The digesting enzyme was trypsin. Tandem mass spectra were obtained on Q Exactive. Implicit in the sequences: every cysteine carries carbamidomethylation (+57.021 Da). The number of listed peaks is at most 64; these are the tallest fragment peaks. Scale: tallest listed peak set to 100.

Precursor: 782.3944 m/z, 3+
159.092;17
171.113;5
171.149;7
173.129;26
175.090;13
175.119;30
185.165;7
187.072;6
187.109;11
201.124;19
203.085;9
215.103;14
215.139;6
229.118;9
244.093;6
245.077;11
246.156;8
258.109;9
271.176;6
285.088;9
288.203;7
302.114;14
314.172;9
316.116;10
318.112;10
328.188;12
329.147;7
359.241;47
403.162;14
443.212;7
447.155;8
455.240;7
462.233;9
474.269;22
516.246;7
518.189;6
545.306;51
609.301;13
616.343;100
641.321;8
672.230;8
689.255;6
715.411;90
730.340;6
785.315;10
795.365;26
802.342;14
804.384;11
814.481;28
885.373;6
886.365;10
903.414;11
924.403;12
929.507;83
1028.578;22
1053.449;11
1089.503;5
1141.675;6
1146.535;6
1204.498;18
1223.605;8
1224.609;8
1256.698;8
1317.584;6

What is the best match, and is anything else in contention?
AMN(+0.98)EAGNITWDLVDVVAADAIR
Assignment confidence: 0.98
Close rivals: nothing close

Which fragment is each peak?
159.092,imm. W
171.113,int VA
175.090,a2
175.119,y1
187.072,int AD
187.109,int VD-CO
201.124,int DL-CO
203.085,b2
215.103,int VD
215.139,int IT
229.118,int DL
245.077,int N(+0.98)E
258.109,int EAG
271.176,y2-NH3
288.203,y2
302.114,int WD
314.172,int VDV
316.116,int N(+0.98)EA
318.112,b3
328.188,int DLV
329.147,int AADA
359.241,y3
403.162,int TWD
443.212,int DLVD
447.155,b4
474.269,y4
516.246,int ITWD
518.189,b5
545.306,y5
616.343,y6
672.230,b7-NH3
689.255,b7
715.411,y7
785.315,b8-NH3
802.342,b8
814.481,y8
885.373,b9-H2O
886.365,b9-NH3
929.507,y9
1028.578,y10
1204.498,b11
1256.698,y12
1317.584,b12

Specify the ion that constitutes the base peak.
You are looking at y6 at m/z 616.343, which corresponds to the last 6 residues (AADAIR), charge 1+.